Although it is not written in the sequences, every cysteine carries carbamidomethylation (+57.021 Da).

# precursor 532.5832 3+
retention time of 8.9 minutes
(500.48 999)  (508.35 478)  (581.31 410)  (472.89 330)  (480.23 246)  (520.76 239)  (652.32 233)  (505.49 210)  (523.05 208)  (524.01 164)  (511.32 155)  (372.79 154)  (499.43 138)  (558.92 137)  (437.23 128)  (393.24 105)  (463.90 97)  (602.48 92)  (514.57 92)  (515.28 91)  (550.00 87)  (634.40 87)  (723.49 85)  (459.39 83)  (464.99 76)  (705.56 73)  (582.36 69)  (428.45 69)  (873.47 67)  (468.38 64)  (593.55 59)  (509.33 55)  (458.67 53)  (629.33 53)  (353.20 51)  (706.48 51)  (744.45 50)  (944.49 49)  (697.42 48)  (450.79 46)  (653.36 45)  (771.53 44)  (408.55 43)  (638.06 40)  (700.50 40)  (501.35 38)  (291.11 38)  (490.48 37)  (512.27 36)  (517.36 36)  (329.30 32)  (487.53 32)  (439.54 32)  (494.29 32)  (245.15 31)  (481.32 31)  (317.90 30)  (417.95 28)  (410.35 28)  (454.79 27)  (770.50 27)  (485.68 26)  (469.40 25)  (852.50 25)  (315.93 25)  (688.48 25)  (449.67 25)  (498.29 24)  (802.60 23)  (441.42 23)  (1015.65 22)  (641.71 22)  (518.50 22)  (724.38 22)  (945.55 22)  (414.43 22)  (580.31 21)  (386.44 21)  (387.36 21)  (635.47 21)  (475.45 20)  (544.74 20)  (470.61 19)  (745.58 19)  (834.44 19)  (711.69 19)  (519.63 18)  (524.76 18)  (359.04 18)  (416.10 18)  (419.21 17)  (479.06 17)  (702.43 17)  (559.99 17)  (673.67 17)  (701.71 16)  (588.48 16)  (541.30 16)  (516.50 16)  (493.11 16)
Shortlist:
#1 GKKDEADEAATSAM(ox)R (high, 99%)
Modifications: oxidation on M14; Molecular formula: C62H106N20O27S; Theoretical neutral mass: 1594.7257 Da; Error: +1.3 ppm; Explained intensity: 44%; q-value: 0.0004; Source protein: Fructose-1,6-bisphosphatase class 2 (glpX, Q03224); Residues the ladder does not order: G1-A6, A13-R15
Fragment annotation:
508.35	b10++
581.31	y5
472.89	b9++
480.23	y4
652.32	y6
372.79	b7++
499.43	b10-H2O++
558.92	b11++
437.23	b8++
393.24	y3
463.90	b9-H2O++
602.48	b12++
550.00	b11-H2O++
634.40	y6-H2O
723.49	y7
582.36	y5 13C
873.47	b8
629.33	b6
744.45	b7
944.49	b9
653.36	y6 13C
481.32	y4 13C
852.50	y8
724.38	y7 13C
945.55	b9 13C
635.47	y6-H2O 13C
745.58	b7 13C

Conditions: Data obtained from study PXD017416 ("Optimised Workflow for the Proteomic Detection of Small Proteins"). Sample: Bacillus subtilis subsp. subtilis str. 168. The sample: strain: 168 trp+; material: cells (intracellular proteins); extract: Arg-C digest; method: LTQ Orbitrap Elite, CID. Fragmentation mode: CID. Fragment m/z values are accurate only to about 0.5.